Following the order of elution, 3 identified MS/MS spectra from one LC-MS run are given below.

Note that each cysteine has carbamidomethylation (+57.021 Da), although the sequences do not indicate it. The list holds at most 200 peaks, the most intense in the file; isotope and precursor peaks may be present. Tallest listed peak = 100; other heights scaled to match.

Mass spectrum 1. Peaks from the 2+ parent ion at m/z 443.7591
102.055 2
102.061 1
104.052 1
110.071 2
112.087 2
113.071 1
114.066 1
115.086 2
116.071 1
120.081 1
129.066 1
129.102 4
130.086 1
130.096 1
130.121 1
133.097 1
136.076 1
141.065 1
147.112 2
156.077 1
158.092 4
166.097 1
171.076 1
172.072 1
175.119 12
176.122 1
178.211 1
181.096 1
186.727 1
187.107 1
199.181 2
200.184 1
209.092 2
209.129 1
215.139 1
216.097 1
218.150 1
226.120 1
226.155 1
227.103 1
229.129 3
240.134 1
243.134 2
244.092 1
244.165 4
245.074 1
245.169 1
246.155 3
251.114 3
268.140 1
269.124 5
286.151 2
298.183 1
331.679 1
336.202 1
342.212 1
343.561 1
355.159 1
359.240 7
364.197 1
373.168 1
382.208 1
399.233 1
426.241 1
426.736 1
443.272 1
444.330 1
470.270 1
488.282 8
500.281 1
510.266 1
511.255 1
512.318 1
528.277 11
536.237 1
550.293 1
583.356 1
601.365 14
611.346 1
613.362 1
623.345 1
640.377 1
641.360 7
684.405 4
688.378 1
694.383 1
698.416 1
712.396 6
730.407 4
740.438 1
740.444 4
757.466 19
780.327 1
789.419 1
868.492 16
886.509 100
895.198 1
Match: ERLEIAR (99%)
Marked peaks: precursor+ 886.509, y(6)+ 757.466, y(5)+ 601.365, y(1)+ 175.119, b(4)+ 528.277, y(4)+ 488.282, y(3)+ 359.240, b(5)+ 641.360, b(6)+ 712.396, b(2)-NH3+ 269.124, y(6)-NH3+ 740.444, y(1)-NH3+ 158.092, a(6)+ 684.405, y(2)-NH3+ 229.129, y(2)+ 246.155, b(2)+ 286.151, internal LE 243.134, R-NH3 immonium 112.087, a(1)+ 102.055, a(4)+ 500.281, a(5)+ 613.362, b(6)-H2O+ 694.383, b(4)-H2O+ 510.266, b(3)+ 399.233, b(3)-NH3+ 382.208, y(4)-H2O+ 470.270, internal LE-CO 215.139, b(2)-H2O+ 268.140, y(5)-H2O+ 583.356, b(4)-NH3+ 511.255, y(1)+ isotope 176.122, internal RLEI 512.318, y(3)-NH3+ 342.212, b(5)-H2O+ 623.345

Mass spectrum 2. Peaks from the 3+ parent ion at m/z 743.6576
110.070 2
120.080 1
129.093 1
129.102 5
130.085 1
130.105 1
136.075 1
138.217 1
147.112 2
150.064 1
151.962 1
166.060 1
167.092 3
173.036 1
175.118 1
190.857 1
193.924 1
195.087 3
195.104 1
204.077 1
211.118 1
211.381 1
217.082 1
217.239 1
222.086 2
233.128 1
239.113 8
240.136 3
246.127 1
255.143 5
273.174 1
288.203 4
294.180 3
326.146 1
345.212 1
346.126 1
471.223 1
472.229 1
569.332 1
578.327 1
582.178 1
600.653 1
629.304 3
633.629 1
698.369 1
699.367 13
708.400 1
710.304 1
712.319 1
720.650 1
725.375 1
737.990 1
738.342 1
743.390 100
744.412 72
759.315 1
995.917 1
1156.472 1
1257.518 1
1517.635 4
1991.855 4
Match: THSEEKPYTCEECGNIFK (90%)
Marked peaks: b(2)+ 239.113, y(1)-H2O+ 129.102, y(12)+ 1517.635, y(2)+ 294.180, y(1)+ 147.112, H immonium 110.070, F immonium 120.080, y(10)+ 1257.518, a(2)+ 211.118, y(16)++ 995.917, y(12)++ 759.315, b(6)+ 712.319, y(9)+ 1156.472, y(1)-NH3+ 130.085, b(3)+ 326.146, y(5)+ 578.327, Y immonium 136.075, y(1)-H2O+ isotope 130.105

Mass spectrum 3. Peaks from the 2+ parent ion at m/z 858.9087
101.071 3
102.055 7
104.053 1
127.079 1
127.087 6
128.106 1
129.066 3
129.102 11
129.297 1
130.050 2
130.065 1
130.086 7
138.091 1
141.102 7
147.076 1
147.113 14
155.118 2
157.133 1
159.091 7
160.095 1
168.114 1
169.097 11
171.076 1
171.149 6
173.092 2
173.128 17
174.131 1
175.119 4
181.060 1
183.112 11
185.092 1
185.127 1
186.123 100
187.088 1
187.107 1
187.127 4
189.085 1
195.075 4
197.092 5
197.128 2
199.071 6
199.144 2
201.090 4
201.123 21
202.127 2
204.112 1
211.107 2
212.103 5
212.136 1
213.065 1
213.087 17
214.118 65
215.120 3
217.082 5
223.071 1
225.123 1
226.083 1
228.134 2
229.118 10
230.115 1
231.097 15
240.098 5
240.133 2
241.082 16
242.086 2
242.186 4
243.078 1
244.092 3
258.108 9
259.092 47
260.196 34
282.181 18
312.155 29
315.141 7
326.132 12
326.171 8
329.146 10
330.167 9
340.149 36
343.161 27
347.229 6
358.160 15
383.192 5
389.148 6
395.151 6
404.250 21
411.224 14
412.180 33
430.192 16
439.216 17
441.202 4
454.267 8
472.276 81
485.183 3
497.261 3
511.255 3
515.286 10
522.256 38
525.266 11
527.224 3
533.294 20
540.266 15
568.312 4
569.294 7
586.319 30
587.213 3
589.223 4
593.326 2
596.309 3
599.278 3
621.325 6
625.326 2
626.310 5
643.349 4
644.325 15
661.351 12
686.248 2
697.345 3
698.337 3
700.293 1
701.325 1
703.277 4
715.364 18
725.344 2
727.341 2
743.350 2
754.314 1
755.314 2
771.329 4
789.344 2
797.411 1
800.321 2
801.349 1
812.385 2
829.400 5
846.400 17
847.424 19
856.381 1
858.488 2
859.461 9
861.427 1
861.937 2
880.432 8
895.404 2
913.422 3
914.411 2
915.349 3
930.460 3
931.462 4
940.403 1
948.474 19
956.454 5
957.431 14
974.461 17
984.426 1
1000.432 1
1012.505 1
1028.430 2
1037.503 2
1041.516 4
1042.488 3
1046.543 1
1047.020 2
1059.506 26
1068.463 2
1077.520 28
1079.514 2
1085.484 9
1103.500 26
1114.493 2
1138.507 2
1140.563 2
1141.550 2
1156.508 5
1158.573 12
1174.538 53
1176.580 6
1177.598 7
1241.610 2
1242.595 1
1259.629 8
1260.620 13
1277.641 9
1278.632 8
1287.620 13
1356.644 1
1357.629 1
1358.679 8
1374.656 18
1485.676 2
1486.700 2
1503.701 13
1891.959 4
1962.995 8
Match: NVESIAEQMENPDLK (99%)
Marked peaks: a(2)+ 186.123, y(4)+ 472.276, b(2)+ 214.118, y(10)+ 1174.538, y(2)+ 260.196, b(4)-H2O+ 412.180, y(5)+ 586.319, internal ESI-H2O 312.155, b(3)+ 343.161, y(9)+ 1103.500, internal SI 201.123, y(12)+ 1374.656, y(6)+ 715.364, internal SI-CO 173.128, internal PD 213.087, y(8)+ 974.461, y(7)+ 846.400, b(4)+ 430.192, y(8)-NH3+ 957.431, y(1)+ 147.113, y(11)+ 1287.620, y(13)+ 1503.701, b(3)-NH3+ 326.132, y(1)-H2O+ 129.102, internal SI-H2O 183.112, b(5)-H2O+ 525.266, internal AEQ 329.146, internal VE 229.118, internal EQ 258.108, internal ESI 330.167, y(9)-H2O+ 1085.484, y(4)-H2O+ 454.267, internal PDL 326.171, E immonium 102.055, y(1)-NH3+ 130.086, y(5)-NH3+ 569.294, internal ES-H2O 199.071, internal EQM 389.148, internal ES 217.082, internal NP 212.103, b(2)-NH3+ 197.092, internal EQ-H2O 240.098, y(8)-H2O+ 956.454, a(2)+ isotope 187.127, y(2)-H2O+ 242.186, y(5)-H2O+ 568.312, Q immonium 101.071, internal EN 244.092, b(6)-H2O+ 596.309, y(6)-NH3+ 698.337, y(6)-H2O+ 697.345, b(2)+ isotope 215.120, y(13)-H2O+ 1485.676, internal VE-H2O 211.107, b(7)+ 743.350, internal SI isotope 202.127, b(7)-H2O+ 725.344, y(12)-H2O+ 1356.644, internal SI-CO isotope 174.131, y(12)-NH3+ 1357.629, internal PD-CO 185.092, internal EQ-CO 230.115, internal IA 185.127, internal IA-CO 157.133, internal EN-H2O 226.083, M immonium 104.053, internal ES-CO 189.085

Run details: Cell lysates digested, peptides fractionated into many fractions (possibly stable isotope labelled), analysed by LC-MS/MS on an Orbitrap Fusion Lumos; reanalysed with MaxQuant. Recorded for this sample: material: cells. Enzyme: trypsin. Acquisition was done on Orbitrap Fusion Lumos.